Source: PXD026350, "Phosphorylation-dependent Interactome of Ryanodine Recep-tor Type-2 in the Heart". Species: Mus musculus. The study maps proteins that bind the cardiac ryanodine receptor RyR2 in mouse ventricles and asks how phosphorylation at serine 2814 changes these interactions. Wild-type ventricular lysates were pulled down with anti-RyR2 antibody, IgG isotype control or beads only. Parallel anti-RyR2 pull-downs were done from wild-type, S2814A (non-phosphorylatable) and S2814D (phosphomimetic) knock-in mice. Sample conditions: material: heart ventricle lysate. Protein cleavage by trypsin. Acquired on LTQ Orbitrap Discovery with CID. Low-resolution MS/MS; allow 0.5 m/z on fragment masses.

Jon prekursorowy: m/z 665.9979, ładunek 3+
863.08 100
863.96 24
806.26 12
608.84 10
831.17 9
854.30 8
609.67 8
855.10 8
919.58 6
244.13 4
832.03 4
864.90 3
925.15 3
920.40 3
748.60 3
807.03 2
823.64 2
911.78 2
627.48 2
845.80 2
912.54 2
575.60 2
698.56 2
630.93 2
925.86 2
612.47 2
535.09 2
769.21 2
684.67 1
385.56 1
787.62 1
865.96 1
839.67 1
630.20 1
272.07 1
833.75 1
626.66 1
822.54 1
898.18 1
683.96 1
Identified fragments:
627.48,y10(2+)
748.60,y12(2+)
806.26,y13(2+)
863.08,y14(2+)
919.58,y15(2+)
911.78,b15(2+)
244.13,a2
Best candidate: [+57.0215]-TLNDELEIIEGM[+15.9949]KFDR
Probability: 80%
Next best: -